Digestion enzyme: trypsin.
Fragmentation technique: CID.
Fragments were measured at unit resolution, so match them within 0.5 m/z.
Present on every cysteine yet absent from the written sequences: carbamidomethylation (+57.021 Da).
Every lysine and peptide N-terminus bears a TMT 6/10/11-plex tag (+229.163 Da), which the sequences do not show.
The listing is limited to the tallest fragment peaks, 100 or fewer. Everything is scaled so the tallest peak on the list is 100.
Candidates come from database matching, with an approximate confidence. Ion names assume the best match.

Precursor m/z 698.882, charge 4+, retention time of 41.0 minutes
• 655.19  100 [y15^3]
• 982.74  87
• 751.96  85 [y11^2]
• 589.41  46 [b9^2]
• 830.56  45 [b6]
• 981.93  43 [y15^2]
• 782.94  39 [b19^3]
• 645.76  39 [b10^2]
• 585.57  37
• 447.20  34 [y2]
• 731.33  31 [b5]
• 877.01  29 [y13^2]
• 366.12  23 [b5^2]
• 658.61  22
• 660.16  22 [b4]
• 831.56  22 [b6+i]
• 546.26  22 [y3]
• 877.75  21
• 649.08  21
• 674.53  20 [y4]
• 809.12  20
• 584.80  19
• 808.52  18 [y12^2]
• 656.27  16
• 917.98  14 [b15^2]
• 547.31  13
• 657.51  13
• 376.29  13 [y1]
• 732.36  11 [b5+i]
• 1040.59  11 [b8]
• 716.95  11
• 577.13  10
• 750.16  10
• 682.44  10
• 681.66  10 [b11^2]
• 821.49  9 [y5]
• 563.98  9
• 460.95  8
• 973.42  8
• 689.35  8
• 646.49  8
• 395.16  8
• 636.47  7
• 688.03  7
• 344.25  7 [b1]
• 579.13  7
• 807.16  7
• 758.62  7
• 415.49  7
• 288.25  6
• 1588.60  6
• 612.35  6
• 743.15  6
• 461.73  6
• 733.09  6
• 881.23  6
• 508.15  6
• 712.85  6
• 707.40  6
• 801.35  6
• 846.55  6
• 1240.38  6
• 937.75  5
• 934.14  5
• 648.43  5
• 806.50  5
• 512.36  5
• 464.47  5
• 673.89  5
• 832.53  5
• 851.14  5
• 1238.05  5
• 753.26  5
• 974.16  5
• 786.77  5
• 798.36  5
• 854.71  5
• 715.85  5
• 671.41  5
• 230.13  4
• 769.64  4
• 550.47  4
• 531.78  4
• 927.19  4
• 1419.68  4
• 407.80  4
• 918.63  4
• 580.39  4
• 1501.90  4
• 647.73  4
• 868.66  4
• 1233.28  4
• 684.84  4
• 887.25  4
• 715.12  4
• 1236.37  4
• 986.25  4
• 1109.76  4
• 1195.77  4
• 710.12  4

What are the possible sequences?
1. NTSQAVPLHLACQQGHFQVAK | 99%

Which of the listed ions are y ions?
y1, y2, y3, y4, y5, y11, y12, y13 and y15.

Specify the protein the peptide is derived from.
Ankyrin repeat domain-containing protein 27 (Ankrd27, Q3UMR0, Mus musculus), residues 773 to 793.

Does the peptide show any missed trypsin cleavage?
No, none.